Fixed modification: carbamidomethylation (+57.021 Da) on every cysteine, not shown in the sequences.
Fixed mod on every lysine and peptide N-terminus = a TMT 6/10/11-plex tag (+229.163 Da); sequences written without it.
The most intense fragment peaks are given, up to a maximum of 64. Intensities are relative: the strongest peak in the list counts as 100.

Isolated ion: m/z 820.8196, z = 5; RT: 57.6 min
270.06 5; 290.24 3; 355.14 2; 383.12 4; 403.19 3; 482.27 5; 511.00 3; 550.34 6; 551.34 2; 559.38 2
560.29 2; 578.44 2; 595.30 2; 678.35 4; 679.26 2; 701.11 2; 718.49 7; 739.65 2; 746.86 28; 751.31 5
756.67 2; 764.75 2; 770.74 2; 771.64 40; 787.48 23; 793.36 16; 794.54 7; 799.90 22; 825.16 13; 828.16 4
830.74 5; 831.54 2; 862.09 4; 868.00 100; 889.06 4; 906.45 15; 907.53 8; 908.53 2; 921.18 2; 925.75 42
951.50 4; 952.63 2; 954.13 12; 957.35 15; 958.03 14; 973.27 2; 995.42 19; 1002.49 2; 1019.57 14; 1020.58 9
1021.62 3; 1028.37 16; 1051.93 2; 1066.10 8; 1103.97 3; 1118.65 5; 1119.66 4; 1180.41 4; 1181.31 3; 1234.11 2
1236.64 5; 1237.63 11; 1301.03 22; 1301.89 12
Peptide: EEGCTHVIVTTACGSLREEIQPGDIVIIDQFIDR 0.99
Elemental formula: C173[13C]4H288N47[15N]O59S2
Share of listed intensity explained: 30%
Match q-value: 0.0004
From protein: S-methyl-5'-thioadenosine phosphorylase (MTAP, Q13126)
Protein positions: 83-116
Taxon: Homo sapiens
Precursor neutral mass: 4099.062 Da
Peak annotations: 787.48 (b19^3); 1301.03 (b21^2); 793.36 (y6); 906.45 (y7); 957.35 (b24^3); 1019.57 (y8); 825.16 (b20^3); 1237.63 (b9-17); 1020.58 (y8 13C); 907.53 (y7 13C); 794.54 (y6 13C); 550.34 (y4); 1118.65 (y9); 1119.66 (y9 13C); 290.24 (y2); 403.19 (y3); 551.34 (y4 13C)

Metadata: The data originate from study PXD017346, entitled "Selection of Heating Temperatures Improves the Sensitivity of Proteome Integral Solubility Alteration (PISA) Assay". Sample organism: Homo sapiens. Conditions of this sample: material: cell line lysate. Proteolysis was carried out with trypsin. Spectra from Orbitrap Fusion, fragmentation method CID. Fragment m/z values are accurate only to about 0.5.